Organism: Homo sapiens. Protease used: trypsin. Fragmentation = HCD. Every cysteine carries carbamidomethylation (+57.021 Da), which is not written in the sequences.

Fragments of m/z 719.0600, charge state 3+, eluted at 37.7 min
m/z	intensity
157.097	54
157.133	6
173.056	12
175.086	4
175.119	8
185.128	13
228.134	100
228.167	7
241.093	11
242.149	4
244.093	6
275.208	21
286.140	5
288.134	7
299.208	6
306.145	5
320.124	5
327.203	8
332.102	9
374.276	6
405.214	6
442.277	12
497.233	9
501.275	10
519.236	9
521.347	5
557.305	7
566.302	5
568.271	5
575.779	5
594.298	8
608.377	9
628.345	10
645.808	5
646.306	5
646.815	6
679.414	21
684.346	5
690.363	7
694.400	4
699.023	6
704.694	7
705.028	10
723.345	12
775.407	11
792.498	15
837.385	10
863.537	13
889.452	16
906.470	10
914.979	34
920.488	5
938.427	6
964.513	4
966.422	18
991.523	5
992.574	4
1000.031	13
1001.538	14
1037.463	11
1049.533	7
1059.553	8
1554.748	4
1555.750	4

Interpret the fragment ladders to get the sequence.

The precursor ion at m/z 719.0600 carries charge 3+, so its neutral mass is 2154.158 Da.

Here is the y series, read from the C-terminus and starting from water plus a proton (19.018):
y2 275.208: +256.190 = maybe K + K
y3 374.276: +99.068 = V
y4 521.347: +147.071 = F
y5 608.377: +87.030 = S
y6 679.414: +71.037 = A
y7 792.498: +113.084 = L/I
y8 863.537: +71.039 = A
y9 992.574: +129.037 = E
Mass difference, last y ion to MH+: 1162.59 = a stretch that the mass alone does not identify

b-ion ladder, read starting at the N-terminus, from a single proton (1.007):
b ion 157.097: +156.090 = possibly R, or G + V (order not shown)
b ion 228.134: +71.037 = A
b ion 327.203: +99.069 = V
b ion 694.400: +367.197 = a stretch that the mass alone does not identify
b ion 920.488: +226.088 = possibly E + P (order not shown)
b ion 1049.533: +129.045 = E

b 1049.533 plus y 992.574 differs from the neutral mass plus two protons by 114.07 = N

These singly charged ions give only part of the sequence: (156.090 Da)AV(367.197 Da)(226.088 Da)ENEALASFV(256.190 Da). I and L are not distinguished.

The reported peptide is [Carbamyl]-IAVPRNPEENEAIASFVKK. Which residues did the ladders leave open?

156.090 = [Carbamyl]-I (calculated 156.090)
367.197 = PRN (calculated 367.197)
226.088 = PE (calculated 226.095)
256.190 = KK (calculated 256.190)
The whole peptide comes to 2154.143 Da, against 2154.158 measured.

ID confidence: probable
Peak identities: 275.21: y2 | 374.28: y3 | 521.35: y4 | 608.38: y5 | 679.41: y6 | 792.50: y7 | 863.54: y8 | 992.57: y9 | 914.98: y16²⁺ | 964.51: y17²⁺ | 1000.03: y18²⁺ | 157.10: b1 | 228.13: b2 | 327.20: b3 | 694.40: b6 | 920.49: b8 | 1049.53: b9 | 646.82: b11²⁺ | 906.47: y16-NH3²⁺ | 991.52: y18-NH3²⁺ | 299.21: a3 | 157.13: int. AI-CO | 185.13: int. AI | 244.09: int. EN | 288.13: int. ASF-H2O | 306.15: int. ASF | 405.21: int. ASFV | 594.30: int. PRNPE | 723.35: int. PRNPEE